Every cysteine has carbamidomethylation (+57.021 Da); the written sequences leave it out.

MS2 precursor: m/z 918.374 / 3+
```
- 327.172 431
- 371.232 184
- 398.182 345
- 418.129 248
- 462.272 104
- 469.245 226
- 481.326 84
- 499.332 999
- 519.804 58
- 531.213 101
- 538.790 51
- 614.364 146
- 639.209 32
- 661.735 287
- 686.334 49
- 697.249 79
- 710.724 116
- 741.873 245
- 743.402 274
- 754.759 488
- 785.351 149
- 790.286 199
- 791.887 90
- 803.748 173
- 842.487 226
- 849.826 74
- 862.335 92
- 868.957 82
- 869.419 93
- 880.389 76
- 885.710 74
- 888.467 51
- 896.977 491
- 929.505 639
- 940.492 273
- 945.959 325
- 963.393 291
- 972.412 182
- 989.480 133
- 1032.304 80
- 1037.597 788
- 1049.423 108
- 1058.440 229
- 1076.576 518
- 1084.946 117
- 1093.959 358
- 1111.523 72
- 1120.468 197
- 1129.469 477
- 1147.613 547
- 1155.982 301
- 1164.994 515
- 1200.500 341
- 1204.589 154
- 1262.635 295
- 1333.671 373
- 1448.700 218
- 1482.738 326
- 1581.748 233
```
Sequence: AAAAAAAGDS(+79.97)DS(+79.97)WDADAFSVEDPVRK
ID confidence: 90%
Molecular formula: C110H167N31O48P2; Precursor neutral mass: 2752.100 Da; Order not fixed by the main ion series: A1-W13, S19-V20, P23-K26
Assigned peaks:
499.332,y4
614.364,y5
743.402,y6
929.505,y8
1076.576,y9
538.790,y9 2+
1147.613,y10
1262.635,y11
1333.671,y12
1448.700,y13
481.326,y4-H2O
885.710,p-H3PO4 3+

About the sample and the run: The sample was sourced from Homo sapiens. Conditions of this sample: strain: HL-60; material: acute myeloid leukaemia cell line cells; health: acute myeloid leukaemia; treatment: cytarabine; dose: 2 µM; time: 2 h; extract: phosphopeptide enrichment (TiO2). The protein sample was treated with trypsin for digestion. The instrument was Q Exactive.